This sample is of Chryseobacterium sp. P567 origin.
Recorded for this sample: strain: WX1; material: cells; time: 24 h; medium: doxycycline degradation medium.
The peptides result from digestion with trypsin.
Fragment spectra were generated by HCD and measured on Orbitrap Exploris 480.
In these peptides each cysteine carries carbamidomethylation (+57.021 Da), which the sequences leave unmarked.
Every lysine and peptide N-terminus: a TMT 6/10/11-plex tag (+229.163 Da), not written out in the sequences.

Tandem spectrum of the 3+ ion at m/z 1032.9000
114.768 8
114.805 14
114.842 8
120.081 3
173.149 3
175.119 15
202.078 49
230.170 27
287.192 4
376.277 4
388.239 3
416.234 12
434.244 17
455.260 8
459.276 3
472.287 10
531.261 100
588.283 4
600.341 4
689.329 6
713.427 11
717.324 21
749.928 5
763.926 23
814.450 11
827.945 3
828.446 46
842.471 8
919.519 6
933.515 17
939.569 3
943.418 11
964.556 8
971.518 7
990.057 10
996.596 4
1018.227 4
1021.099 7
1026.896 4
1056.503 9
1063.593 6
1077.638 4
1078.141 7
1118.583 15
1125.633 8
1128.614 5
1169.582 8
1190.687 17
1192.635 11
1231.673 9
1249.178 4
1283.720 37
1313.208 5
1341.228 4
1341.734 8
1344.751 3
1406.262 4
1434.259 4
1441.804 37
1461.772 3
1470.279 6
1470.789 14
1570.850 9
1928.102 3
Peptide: GEN[+0.9840]GEPELIKEPLIFEEIQPTVR
Confidence: confident
Lower-ranked matches: none in contention
Mods: deamidation on N3
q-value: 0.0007
Neutral mass: 3095.678 Da
Residues the ladder does not order: P6-E7, P20-V22
Fragment matches: {"y1": 175.119, "y4": 472.287, "y5": 600.341, "y6": 713.427, "y7": 842.471, "y8": 971.518, "y9": 1118.583, "y10": 1231.673, "y11": 1344.751, "y12": 1441.804, "y13": 1570.850, "y14": 1928.102, "y14^2": 964.556, "y15^2": 1021.099, "y16^2": 1077.638, "y18^2": 1190.687, "y20^2": 1283.720, "y21^2": 1341.228, "b1": 287.192, "b2": 416.234, "b3": 531.261, "b4": 588.283, "b5": 717.324, "b7": 943.418, "b8": 1056.503, "b9": 1169.582, "b10^2": 763.926, "b11^2": 828.446, "b13^2": 933.515, "b14^2": 990.057, "b15^2": 1063.593, "b17^2": 1192.635, "b18^2": 1249.178, "b19^2": 1313.208, "y4-NH3": 455.260, "a2": 388.239, "a5": 689.329, "prec-H2O^3": 1026.896, "internal-PELIKE": 939.569, "imm(F)": 120.081, "cleaved tag": 230.170, "y16^2 iso1": 1078.141, "y21^2 iso1": 1341.734}